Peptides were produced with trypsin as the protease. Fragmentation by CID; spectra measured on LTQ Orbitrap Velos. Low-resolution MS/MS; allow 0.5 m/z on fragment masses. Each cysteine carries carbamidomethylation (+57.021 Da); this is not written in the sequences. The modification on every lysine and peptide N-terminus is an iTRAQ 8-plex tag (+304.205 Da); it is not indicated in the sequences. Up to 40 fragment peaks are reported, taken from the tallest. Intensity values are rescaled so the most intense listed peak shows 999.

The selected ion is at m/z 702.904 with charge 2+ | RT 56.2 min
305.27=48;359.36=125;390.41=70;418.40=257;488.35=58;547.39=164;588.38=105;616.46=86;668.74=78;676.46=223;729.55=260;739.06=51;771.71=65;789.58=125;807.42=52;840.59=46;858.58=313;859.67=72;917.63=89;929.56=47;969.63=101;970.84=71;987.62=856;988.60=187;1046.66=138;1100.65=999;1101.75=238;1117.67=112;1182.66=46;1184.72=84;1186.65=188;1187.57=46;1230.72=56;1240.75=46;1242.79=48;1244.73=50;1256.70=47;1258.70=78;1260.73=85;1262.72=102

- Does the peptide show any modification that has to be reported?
  None to report.

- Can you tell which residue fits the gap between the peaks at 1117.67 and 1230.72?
  The difference is 113.05, which corresponds to leucine or isoleucine (L/I), residue mass 113.08.

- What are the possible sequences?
  IEELQEALR, secure

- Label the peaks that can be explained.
  359.36 [y3]; 390.41 [a1]; 418.40 [b1]; 488.35 [y4]; 547.39 [b2]; 616.46 [y5]; 676.46 [b3]; 729.55 [y6]; 789.58 [b4]; 840.59 [y7-H2O]; 858.58 [y7]; 859.67 [y7 isotope]; 917.63 [b5]; 969.63 [y8-H2O]; 987.62 [y8]; 988.60 [y8 isotope]; 1046.66 [b6]; 1100.65 [b7-NH3]; 1101.75 [b7-NH3 isotope]; 1117.67 [b7]; 1230.72 [b8]

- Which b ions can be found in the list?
  b1, b2, b3, b4, b5, b6, b7 and b8.

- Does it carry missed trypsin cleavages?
  No.